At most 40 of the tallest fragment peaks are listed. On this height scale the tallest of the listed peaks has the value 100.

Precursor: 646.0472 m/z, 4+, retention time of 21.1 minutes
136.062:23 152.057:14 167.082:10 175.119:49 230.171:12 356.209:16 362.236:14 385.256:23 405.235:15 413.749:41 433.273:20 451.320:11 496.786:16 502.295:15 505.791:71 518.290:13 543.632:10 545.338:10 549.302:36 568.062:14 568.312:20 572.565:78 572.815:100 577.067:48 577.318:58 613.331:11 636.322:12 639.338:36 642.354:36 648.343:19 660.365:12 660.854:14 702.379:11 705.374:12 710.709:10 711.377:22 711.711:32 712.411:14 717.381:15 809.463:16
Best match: none found
Neutral mass: 2580.160 Da

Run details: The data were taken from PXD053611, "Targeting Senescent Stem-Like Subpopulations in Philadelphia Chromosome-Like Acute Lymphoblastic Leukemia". This sample is of Mus musculus origin. The sample: run type: fraction series; material: leukemia cells from xenograft; health: CRLF2-rearranged Ph-like B-cell acute lymphoblastic leukemia; treatment: ruxolitinib in vivo; extract: TiO2 phosphopeptide enrichment; mixed channels: ruxolitinib 0, 3, 7, 28, 56 days in two xenograft models; fraction: 9. The enzyme used for digestion was trypsin. The fragmentation method was HCD, and the measurements were made on Q Exactive HF.